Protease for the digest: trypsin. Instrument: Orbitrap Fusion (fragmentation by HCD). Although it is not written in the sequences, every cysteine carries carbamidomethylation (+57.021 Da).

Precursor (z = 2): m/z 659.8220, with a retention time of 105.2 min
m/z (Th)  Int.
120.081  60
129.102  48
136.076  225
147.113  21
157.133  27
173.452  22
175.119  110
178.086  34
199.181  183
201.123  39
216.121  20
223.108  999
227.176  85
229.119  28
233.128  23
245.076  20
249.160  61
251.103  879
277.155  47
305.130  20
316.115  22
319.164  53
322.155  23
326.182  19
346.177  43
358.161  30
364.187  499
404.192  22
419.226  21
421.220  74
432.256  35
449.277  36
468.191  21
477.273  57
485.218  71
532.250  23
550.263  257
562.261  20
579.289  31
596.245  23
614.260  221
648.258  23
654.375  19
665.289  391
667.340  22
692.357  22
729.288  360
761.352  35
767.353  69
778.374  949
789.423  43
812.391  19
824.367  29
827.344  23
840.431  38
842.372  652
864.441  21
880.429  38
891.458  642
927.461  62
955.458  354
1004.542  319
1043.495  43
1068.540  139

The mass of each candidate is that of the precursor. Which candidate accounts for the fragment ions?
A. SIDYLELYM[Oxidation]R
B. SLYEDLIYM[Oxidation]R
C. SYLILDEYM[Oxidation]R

C, i.e. SYLILDEYM[Oxidation]R. Matched fragment ions of the b and y series: 5 for A, 6 for B and 11 for C.

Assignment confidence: 99%
Peak labels:
immonium Y	136.076
y1	175.119
int LI-CO	199.181
int LD-CO	201.123
a2	223.108
int LI	227.176
int LD	229.119
int DE	245.076
int YL-CO	249.160
b2	251.103
int YL	277.155
y2-NH3	305.130
y2	322.155
b3-H2O	346.177
int LDE	358.161
b3	364.187
y3-CH4SO	421.220
a4	449.277
y3-NH3	468.191
b4	477.273
y3	485.218
y4-CH4SO	550.263
y4-H2O	596.245
y4	614.260
y5-CH4SO	665.289
y5	729.288
y6-CH4SO	778.374
y6-H2O	824.367
y6	842.372
y7-CH4SO	891.458
y7	955.458
y8-CH4SO	1004.542
y8	1068.540